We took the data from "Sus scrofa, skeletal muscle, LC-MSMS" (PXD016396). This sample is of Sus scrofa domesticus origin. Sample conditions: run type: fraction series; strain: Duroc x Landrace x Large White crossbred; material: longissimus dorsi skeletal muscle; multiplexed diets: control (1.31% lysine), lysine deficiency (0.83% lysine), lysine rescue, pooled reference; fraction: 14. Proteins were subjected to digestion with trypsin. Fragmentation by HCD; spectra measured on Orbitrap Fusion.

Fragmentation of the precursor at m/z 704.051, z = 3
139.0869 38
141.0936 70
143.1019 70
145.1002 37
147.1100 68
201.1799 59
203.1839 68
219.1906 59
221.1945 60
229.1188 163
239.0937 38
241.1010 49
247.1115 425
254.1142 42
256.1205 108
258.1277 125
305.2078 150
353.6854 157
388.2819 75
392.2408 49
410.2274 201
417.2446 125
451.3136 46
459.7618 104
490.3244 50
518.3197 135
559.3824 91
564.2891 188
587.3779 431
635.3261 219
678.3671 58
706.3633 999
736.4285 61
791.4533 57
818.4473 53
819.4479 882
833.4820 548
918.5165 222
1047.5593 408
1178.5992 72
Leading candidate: [iTRAQ8plex]-SGDAAIVEMVPGK[iTRAQ8plex]PM
Reliability: high
Chemical formula: C78[13C]14H156N22[15N]2O27S2
Calculated monoisotopic mass: 2109.1424 Da
Intensity explained: 72%
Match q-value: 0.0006
Neutral mass: 2109.131 Da
Order not fixed by the main ion series: G2-D3, G12-K13, P14-M15
Annotated peaks:
- int(VE), 229.1188
- y2+, 247.1115
- b1+, 392.2408
- y5++, 417.2446
- int(GK[iTRAQ8plex]), 490.3244
- b3+, 564.2891
- int(PGK[iTRAQ8plex]), 587.3779
- b4+, 635.3261
- a5+, 678.3671
- b5+, 706.3633
- y4+, 736.4285
- a6+, 791.4533
- b6+, 819.4479
- y5+, 833.4820
- b7+, 918.5165
- b8+, 1047.5593
- b9+, 1178.5992